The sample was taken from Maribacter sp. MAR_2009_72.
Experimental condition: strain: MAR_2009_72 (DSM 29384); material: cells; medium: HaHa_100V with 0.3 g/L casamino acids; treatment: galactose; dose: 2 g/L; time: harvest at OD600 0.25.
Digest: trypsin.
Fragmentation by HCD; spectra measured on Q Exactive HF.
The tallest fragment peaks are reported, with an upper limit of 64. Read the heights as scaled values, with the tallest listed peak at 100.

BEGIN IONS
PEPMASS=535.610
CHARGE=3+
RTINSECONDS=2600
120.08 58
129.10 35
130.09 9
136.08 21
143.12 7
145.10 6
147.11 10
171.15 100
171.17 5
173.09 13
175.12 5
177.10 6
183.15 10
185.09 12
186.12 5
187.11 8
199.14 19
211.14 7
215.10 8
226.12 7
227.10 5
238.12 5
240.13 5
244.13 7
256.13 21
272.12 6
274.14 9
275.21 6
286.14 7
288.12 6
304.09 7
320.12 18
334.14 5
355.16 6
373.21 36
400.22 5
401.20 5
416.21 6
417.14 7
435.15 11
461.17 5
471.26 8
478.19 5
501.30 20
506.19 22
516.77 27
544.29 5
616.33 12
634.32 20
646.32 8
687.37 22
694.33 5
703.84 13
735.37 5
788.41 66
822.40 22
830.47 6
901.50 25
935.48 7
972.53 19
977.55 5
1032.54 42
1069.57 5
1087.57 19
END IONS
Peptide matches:
  VVN[Deamidated]GFDAITADKPEK (prob. 98%)
Formula: C71H113N17O25
Calculated mass: 1603.8094 Da
Explained intensity: 62%
Bonds covered: 11 of 14
Measured neutral mass: 1603.808 Da
Residues the ladder does not order: G4-F5, P13-E14
Interpreted peaks:
- immonium F, 120.08
- y1-18, 129.10
- y1-17, 130.09
- internal TA-28, 145.10
- y1, 147.11
- a2, 171.15
- internal TA, 173.09
- y3^2, 187.11
- b2, 199.14
- internal VN[Deamidated], 215.10
- internal PE, 227.10
- internal DK, 244.13
- internal VN[Deamidated]G, 272.12
- internal TAD, 288.12
- internal N[Deamidated]GF, 320.12
- y3, 373.21
- internal DAIT, 401.20
- internal TADK, 416.21
- internal N[Deamidated]GFD, 435.15
- y4, 501.30
- y10^2, 544.29
- y5, 616.33
- y12^2, 646.32
- y6, 687.37
- y13^2, 703.84
- y7, 788.41
- y8, 901.50
- y9, 972.53
- y10, 1087.57